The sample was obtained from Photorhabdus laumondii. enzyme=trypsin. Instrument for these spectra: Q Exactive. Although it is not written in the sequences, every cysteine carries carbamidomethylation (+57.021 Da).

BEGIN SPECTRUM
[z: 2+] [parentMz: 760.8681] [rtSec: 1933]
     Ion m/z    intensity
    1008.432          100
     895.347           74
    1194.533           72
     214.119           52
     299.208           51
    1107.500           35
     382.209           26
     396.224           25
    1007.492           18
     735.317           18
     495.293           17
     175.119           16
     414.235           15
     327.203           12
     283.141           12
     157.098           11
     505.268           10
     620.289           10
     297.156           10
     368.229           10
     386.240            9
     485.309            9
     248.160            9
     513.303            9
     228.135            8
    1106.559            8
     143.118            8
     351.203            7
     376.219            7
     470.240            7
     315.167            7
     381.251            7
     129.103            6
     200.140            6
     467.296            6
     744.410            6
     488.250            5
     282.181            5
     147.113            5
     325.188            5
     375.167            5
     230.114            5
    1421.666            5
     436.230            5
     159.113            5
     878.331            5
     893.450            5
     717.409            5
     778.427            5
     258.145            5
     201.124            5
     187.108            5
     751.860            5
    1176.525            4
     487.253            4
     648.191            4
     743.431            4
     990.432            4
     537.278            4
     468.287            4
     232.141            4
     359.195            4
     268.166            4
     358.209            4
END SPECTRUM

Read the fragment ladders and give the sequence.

The uncharged mass of the precursor at m/z 760.8681 (2+) is 1519.722 Da.

y ladder (C-terminus first), start = water + proton (19.018):
y1 147.113: +128.095 = K
y2 248.160: +101.047 = T
y3 376.219: +128.059 = Q
y4 505.268: +129.049 = E
y5 620.289: +115.021 = D
y6 735.317: +115.028 = D
y7 895.347: +160.030 = C(+57.02)
y8 1008.432: +113.085 = L/I
y9 1107.500: +99.068 = V
y10 1194.533: +87.033 = S
y(n) 1421.666: +227.133 = a gap, perhaps A + R, or L/I + N, or Q + V
Taking the last y ion from MH+ leaves 99.06 = V

From the N-terminus, the b series, with one proton (1.007) as its origin:
b(n) 157.098: +156.091 = a gap, perhaps R, or G + V
b(n) 214.119: +57.021 = G
b(n) 327.203: +113.084 = L/I
b(n) 414.235: +87.032 = S
b(n) 513.303: +99.068 = V

Between the cleavages of b 157.098 and y 1421.666, by the precursor mass: 57.03 = G

The matched peptide reads VGGLSVICDDEQTK and has a calculated mass of 1519.719 Da. Caveat: nothing in these steps tells L from I.

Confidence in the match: 99%
Identified fragments:
a2: 129.103
y1: 147.113
b2: 157.098
int(SV-CO): 159.113
int(SV): 187.108
int(LS): 201.124
b3: 214.119
int(GGL): 228.135
int(QT): 230.114
y2: 248.160
int(GLS): 258.145
a4: 299.208
int(GGLS): 315.167
b4: 327.203
y3-H2O: 358.209
y3-NH3: 359.195
y3: 376.219
a5: 386.240
b5-H2O: 396.224
b5: 414.235
a6: 485.309
y4-H2O: 487.253
b6-H2O: 495.293
y4: 505.268
b6: 513.303
y5: 620.289
y6: 735.317
prec-H2O(2+): 751.860
y7: 895.347
y8: 1008.432
y9: 1107.500
y10-H2O: 1176.525
y10: 1194.533
y13: 1421.666
Another precursor seems to contribute: GETQVNDQLTGFGR (2+), giving y1 175.119, y2 232.141, y4 436.230, y5 537.278, y7 778.427, y8 893.450, y9 1007.492, y10 1106.559